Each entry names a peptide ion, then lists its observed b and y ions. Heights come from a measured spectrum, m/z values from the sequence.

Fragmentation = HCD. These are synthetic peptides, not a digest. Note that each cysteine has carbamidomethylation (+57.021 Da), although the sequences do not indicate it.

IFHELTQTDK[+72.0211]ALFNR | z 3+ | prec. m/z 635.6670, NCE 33
```text
175.119 (int. 100) y1
735.385 (int. 85) b12++
620.352 (int. 50) y5
549.314 (int. 47) y4
436.230 (int. 38) y3
527.261 (int. 18) b4
935.495 (int. 14) y7
1085.526 (int. 14) b9
261.160 (int. 13) b2
1036.542 (int. 12) y8
289.162 (int. 12) y2
398.219 (int. 10) b3
468.251 (int. 9) y7++
741.393 (int. 8) b6
640.345 (int. 7) b5
869.452 (int. 7) b7
371.200 (int. 6) b6++
970.499 (int. 5) b8
```

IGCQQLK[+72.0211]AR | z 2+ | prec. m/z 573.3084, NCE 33
```text
687.415 (int. 100) y5
815.473 (int. 93) y6
559.356 (int. 84) y4
446.272 (int. 83) y3
246.156 (int. 50) y2
175.119 (int. 40) y1
1032.526 (int. 29) y8
171.113 (int. 18) b2
516.766 (int. 16) y8++
408.240 (int. 3) y6++
```

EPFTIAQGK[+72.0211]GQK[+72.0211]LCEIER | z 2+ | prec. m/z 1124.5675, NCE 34
```text
175.119 (int. 100) y1
1461.737 (int. 91) y11
417.246 (int. 63) y3
304.162 (int. 61) y2
546.288 (int. 54) y4
1204.599 (int. 54) y9
475.219 (int. 49) b4
588.303 (int. 27) b5
227.103 (int. 25) b2
659.340 (int. 24) b6
374.171 (int. 13) b3
787.398 (int. 8) b7
615.312 (int. 7) b11++
```

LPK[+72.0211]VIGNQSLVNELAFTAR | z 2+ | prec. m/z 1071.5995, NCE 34
```text
411.260 (int. 100) b3
1519.786 (int. 98) y14
1632.870 (int. 74) y15
510.329 (int. 72) b4
1220.663 (int. 41) y11
1731.939 (int. 31) y16
921.479 (int. 26) y8
1020.547 (int. 24) y9
175.119 (int. 23) y1
1462.765 (int. 20) y13
1348.722 (int. 18) y12
678.393 (int. 16) y6
565.309 (int. 15) y5
1133.631 (int. 13) y10
494.272 (int. 12) y4
347.204 (int. 10) y3
623.413 (int. 9) b5
807.436 (int. 9) y7
211.144 (int. 9) b2
1932.055 (int. 8) y17
1015.057 (int. 4) y18++
246.156 (int. 3) y2
680.434 (int. 3) b6
1464.806 (int. 3) b13
```